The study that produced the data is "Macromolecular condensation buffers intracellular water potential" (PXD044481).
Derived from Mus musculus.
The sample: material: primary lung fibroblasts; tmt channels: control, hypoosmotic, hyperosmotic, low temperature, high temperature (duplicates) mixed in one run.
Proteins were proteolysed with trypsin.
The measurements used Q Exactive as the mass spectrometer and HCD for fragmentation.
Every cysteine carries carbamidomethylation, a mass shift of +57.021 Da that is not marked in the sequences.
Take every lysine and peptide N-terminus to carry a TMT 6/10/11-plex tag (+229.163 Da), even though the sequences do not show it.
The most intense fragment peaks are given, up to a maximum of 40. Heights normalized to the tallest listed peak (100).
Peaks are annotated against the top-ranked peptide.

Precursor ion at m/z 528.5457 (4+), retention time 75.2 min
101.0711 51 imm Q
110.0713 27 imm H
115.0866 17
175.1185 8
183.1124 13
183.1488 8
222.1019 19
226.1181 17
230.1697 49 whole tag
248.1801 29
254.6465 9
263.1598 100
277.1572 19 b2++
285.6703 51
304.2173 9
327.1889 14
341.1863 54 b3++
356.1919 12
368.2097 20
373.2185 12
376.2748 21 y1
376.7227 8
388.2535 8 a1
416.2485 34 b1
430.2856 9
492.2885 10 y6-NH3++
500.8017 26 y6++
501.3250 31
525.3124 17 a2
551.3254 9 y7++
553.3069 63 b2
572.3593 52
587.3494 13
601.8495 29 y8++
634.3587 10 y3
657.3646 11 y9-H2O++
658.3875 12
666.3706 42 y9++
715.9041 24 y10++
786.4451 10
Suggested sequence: WHQVETTPLREEK (almost certain, 99%)
Formula: C89[13C]8H153N23[15N]2O27 | Calculated mass: 2110.1577 Da | Bond coverage: 9 of 12 | Order taken from the database: P8-R10
Likely co-fragmented peptide: SLAAPQQATLPTR/3 at m/z 528.31, with y1 175.1185, y3 373.2185, b2 430.2856, b3 501.3250, b4 572.3593, y5 587.3494, y6 658.3875, y7 786.4451